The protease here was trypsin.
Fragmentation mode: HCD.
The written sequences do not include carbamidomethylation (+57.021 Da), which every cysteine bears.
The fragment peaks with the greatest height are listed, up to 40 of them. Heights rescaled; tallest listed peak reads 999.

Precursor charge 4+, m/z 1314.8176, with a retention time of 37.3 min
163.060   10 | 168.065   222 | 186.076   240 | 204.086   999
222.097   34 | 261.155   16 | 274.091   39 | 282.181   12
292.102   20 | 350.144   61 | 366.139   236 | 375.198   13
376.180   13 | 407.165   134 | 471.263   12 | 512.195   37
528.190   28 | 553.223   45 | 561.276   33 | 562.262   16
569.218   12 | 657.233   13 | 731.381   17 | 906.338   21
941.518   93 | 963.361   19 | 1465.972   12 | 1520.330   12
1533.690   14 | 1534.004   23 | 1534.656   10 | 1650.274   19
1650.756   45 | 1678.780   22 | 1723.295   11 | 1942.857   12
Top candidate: none found